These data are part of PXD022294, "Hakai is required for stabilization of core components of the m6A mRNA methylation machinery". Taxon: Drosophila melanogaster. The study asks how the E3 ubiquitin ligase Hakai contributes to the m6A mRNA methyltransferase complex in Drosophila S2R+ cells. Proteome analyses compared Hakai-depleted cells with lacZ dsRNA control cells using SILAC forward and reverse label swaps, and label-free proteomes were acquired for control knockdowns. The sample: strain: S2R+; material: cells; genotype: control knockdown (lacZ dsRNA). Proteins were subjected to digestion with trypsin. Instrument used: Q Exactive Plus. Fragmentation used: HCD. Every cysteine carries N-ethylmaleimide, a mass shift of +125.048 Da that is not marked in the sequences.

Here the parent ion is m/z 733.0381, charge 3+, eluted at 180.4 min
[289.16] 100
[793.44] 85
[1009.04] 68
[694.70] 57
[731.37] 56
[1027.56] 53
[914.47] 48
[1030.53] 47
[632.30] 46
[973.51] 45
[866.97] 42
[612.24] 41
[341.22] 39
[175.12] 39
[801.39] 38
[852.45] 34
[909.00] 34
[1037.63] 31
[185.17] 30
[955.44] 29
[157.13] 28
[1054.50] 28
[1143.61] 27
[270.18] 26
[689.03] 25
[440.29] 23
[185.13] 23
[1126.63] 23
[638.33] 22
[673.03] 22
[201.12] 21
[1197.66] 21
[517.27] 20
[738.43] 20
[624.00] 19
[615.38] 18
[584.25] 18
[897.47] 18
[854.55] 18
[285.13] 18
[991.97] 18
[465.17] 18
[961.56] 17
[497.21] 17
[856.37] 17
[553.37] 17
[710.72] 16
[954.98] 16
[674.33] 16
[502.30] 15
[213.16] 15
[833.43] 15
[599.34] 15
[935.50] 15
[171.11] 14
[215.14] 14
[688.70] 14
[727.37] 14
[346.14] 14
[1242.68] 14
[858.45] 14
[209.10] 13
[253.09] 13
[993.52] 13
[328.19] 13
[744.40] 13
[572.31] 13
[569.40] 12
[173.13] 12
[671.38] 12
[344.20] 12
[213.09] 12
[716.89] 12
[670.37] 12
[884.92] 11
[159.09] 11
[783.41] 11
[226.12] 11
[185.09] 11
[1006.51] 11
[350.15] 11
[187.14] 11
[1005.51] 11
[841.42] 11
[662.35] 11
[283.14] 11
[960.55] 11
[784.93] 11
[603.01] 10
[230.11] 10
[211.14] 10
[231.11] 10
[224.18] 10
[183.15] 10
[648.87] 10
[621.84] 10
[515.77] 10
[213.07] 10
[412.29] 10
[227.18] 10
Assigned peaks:
ion	m/z
y1	175.12
y2	289.16
y4	517.27
y5	632.30
y6	731.37
y8	973.51
y9	1030.53
y9++	515.77
y10	1143.61
y10++	572.31
y11	1242.68
y11++	621.84
y12++	671.38
y14++	793.44
y15++	866.97
y16++	935.50
y16+++	624.00
y17+++	662.35
y18+++	694.70
b2	213.09
b4	465.17
b5	612.24
b7	856.37
b8	955.44
b9	1054.50
b14++	783.41
b16++	897.47
b17++	954.98
y14-NH3++	784.93
a2	185.09
a5	584.25
precursor-NH3+++	727.37
VLG internal	270.18
VDL internal	328.19
PFV internal	344.20
PDH internal	350.15
PDHF internal	497.21
Best candidate: DPDHFPFVVLGNKVDLDNR
Probability: 0.99
PTMs: none
Formula: C99H149N27O30
Theoretical neutral mass: 2196.0964 Da
Bonds covered: 16 of 18
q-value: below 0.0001
Neutral mass: 2196.092 Da
Order taken from the database: P6-F7, N12-K13